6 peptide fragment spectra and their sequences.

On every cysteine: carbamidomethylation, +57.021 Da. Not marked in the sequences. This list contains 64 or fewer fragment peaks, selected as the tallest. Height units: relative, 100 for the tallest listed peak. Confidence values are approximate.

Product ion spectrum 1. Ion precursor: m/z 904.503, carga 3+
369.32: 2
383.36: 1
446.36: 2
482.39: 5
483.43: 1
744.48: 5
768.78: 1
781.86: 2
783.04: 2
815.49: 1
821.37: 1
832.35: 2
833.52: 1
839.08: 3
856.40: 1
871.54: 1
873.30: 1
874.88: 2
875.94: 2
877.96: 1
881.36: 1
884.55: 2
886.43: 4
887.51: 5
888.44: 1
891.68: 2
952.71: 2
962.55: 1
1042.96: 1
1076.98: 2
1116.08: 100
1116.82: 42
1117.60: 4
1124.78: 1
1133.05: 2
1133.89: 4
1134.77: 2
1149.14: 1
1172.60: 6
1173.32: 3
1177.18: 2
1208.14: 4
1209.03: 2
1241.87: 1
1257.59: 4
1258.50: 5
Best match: VVVAIPIFNGFTALDAIGPYEVLHR (prob. 0.90)
Theoretical neutral mass: 2710.4847 Da
Residues the ladder does not order: V3-A4, P6-T12, A13-R25
Interpreted peaks: [(1116.08, "y20++"), (1172.60, "y21++"), (781.86, "y21+++"), (1257.59, "y23++"), (482.39, "b5"), (1258.50, "b12"), (483.43, "b5 isotope")]

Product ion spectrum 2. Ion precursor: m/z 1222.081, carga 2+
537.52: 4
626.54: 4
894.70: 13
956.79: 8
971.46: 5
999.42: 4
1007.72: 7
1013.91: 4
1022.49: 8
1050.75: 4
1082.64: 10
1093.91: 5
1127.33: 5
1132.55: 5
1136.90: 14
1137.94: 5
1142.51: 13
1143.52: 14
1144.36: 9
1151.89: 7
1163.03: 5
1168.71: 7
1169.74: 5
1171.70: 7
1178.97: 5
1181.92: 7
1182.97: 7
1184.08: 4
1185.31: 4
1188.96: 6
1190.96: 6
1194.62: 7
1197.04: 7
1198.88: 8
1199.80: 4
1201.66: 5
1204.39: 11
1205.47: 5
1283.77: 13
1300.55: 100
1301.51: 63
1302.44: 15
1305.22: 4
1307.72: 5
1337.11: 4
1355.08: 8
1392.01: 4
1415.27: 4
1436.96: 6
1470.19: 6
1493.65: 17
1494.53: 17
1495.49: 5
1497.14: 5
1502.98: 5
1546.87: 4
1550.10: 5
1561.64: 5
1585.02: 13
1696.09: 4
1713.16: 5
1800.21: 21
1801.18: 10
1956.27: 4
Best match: ASELSGVSQDDAFEIDEINLYK (prob. 0.99)
Theoretical neutral mass: 2442.1438 Da
Residues the ladder does not order: A1-S2, E3-S5, G6-V7, D16-I18, N19-K22
Interpreted peaks: [(537.52, "y4"), (894.70, "y7"), (1007.72, "y8"), (1136.90, "y9"), (1283.77, "y10"), (1355.08, "y11"), (1585.02, "y13"), (1713.16, "y14"), (1800.21, "y15"), (1956.27, "y17"), (1143.52, "y20++"), (1307.72, "b13"), (1436.96, "b14"), (1550.10, "b15"), (1696.09, "y14-NH3"), (626.54, "b7-H2O"), (956.79, "b10-H2O"), (1137.94, "y9 isotope"), (1801.18, "y15 isotope")]

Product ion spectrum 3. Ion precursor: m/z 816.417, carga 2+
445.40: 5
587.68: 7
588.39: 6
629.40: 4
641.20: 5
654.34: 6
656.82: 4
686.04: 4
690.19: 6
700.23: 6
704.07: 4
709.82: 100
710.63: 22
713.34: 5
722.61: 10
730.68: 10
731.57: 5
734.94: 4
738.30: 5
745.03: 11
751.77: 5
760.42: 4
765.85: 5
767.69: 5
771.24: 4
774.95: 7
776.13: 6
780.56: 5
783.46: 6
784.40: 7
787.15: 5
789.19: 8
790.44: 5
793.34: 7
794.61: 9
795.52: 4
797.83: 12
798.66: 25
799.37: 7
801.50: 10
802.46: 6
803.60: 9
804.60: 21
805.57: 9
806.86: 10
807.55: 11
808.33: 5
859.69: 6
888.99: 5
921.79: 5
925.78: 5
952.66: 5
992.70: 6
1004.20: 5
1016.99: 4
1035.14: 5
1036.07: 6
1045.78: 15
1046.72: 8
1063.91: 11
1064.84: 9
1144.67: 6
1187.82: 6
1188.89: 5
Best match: STGELVWETLAGPGSK (prob. 0.90)
Theoretical neutral mass: 1630.8203 Da
Residues the ladder does not order: S1-T2, G3-L5, T9-A11, G12-K16
Interpreted peaks: [(445.40, "y5"), (730.68, "y8"), (859.69, "y9"), (1045.78, "y10"), (1144.67, "y11"), (722.61, "y14++"), (587.68, "b6"), (1187.82, "b11"), (807.55, "parent-H2O++"), (731.57, "y8 isotope"), (1046.72, "y10 isotope"), (1188.89, "b11 isotope")]

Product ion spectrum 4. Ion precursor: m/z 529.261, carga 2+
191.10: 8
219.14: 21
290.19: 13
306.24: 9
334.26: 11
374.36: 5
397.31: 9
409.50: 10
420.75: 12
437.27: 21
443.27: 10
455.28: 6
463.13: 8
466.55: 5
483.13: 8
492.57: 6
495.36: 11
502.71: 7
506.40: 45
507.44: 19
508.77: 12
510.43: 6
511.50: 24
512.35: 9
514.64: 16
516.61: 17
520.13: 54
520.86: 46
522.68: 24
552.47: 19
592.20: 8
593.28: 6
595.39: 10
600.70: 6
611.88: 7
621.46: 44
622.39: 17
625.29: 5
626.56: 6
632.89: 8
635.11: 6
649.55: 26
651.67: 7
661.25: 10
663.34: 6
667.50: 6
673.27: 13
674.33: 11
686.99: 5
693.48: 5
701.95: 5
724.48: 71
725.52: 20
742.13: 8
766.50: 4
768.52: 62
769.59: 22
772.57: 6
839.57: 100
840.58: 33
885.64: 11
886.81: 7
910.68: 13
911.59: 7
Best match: FAAFDPFSR (prob. 0.99)
Theoretical neutral mass: 1056.5029 Da
Residues the ladder does not order: F7-R9
Interpreted peaks: [(409.50, "y3"), (506.40, "y4"), (621.46, "y5"), (768.52, "y6"), (839.57, "y7"), (910.68, "y8"), (219.14, "b2"), (290.19, "b3"), (437.27, "b4"), (552.47, "b5"), (649.55, "b6"), (520.13, "parent-H2O++"), (507.44, "y4 isotope"), (622.39, "y5 isotope"), (769.59, "y6 isotope"), (840.58, "y7 isotope"), (911.59, "y8 isotope")]

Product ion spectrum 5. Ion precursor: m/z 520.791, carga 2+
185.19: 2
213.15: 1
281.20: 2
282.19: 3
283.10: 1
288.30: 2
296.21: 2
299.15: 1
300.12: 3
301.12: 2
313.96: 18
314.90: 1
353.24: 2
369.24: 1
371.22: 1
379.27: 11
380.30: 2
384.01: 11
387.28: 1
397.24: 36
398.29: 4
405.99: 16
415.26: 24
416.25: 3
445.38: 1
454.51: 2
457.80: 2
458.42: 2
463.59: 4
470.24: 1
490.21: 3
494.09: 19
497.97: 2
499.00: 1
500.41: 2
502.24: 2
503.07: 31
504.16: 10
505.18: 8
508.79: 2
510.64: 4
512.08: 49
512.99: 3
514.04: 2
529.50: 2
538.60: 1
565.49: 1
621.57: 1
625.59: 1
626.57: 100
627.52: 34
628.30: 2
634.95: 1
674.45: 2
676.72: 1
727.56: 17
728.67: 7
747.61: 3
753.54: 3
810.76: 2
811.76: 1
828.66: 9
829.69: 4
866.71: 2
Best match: DPTTPAGIIR (prob. 0.99)
Theoretical neutral mass: 1039.5662 Da
Residues the ladder does not order: P5-A6, G7-I8, I9-R10
Interpreted peaks: [(458.42, "y4"), (626.57, "y6"), (727.56, "y7"), (828.66, "y8"), (463.59, "y9++"), (415.26, "b4"), (753.54, "b8"), (810.76, "y8-H2O"), (405.99, "y8-H2O++"), (397.24, "b4-H2O"), (313.96, "y6++ or b3"), (512.08, "parent-H2O++"), (398.29, "b4-H2O isotope"), (416.25, "b4 isotope"), (627.52, "y6 isotope"), (728.67, "y7 isotope"), (811.76, "y8-H2O isotope"), (829.69, "y8 isotope")]

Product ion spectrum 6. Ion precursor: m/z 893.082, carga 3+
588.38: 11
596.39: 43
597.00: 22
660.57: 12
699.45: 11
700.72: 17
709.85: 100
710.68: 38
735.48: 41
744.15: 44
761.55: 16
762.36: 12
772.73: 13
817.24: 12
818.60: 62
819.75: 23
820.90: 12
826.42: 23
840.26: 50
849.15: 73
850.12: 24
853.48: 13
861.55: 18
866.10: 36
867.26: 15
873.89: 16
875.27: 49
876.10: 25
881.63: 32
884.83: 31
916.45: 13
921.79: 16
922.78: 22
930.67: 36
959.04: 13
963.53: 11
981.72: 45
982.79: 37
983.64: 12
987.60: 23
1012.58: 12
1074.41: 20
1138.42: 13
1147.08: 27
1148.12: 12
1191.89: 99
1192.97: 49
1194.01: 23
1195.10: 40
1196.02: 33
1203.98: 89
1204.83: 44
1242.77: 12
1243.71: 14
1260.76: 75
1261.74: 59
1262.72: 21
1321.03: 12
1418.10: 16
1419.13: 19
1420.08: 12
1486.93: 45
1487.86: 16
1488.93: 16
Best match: NDNSHGTNFEGSPEPIYGTQFLPR (prob. 0.90)
Theoretical neutral mass: 2676.2205 Da
Residues the ladder does not order: N1-F9, E10-S12, P15-I16, Q20-F21, P23-R24
Interpreted peaks: [(660.57, "y5"), (761.55, "y6"), (818.60, "y7"), (981.72, "y8"), (1191.89, "y10"), (1321.03, "y11"), (1418.10, "y12"), (709.85, "y12++"), (987.60, "b9"), (1260.76, "b12"), (1486.93, "b14"), (744.15, "b14++"), (849.15, "b16++"), (930.67, "b17++"), (959.04, "b18++"), (1147.08, "b21++"), (1203.98, "b22++"), (700.72, "y12-H2O++"), (921.79, "b17-H2O++"), (1138.42, "b21-H2O++"), (819.75, "y7 isotope"), (1192.97, "y10 isotope"), (1261.74, "b12 isotope"), (1487.86, "b14 isotope")]

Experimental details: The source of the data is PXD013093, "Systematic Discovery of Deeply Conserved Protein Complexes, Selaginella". The analysed material came from Selaginella moellendorffii. For digestion, trypsin was used. The instrument was Orbitrap Fusion Lumos. Expect fragment mass errors of up to 0.5 m/z.